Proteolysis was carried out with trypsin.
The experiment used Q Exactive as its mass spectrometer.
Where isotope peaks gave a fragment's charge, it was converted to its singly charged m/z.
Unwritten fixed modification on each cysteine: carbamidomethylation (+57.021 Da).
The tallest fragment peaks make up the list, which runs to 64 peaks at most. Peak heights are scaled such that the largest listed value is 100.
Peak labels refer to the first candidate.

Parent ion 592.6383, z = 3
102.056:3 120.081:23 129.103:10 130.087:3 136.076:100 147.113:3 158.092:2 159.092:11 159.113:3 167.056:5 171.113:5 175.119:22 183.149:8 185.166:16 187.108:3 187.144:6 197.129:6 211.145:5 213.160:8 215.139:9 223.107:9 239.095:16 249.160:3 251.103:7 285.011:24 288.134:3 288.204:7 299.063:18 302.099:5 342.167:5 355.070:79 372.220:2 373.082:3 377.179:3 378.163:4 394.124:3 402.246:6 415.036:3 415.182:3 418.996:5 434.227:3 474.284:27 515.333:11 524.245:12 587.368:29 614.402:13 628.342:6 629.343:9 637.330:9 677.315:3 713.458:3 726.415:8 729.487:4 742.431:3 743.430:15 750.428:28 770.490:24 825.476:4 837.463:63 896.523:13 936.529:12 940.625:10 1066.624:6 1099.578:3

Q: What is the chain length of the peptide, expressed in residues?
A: The peptide is 14 residues long.

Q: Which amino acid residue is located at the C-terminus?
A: R, that is, arginine.

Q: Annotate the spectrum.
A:
mz,ion
175.119,y1 +R
288.204,y2 +L
474.284,y3 +W
587.368,y4 +L
750.428,y5 +Y
837.463,y6 +S
936.529,y7 +V
213.160,b2 +VL
677.315,b6
158.092,y1-NH3
185.166,a2
159.113,VS-CO internal
187.108,VS internal
223.107,SY-CO internal
251.103,SY internal
302.099,ADD internal
394.124,DDY internal
415.182,LADD internal
136.076,immonium Y
159.092,immonium W

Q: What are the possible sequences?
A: VLADDYYVSYLWLR, probability 0.99

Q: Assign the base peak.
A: Peak at m/z 136.076, assigned immonium Y: the immonium ion of tyrosine.

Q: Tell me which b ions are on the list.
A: b2 and b6.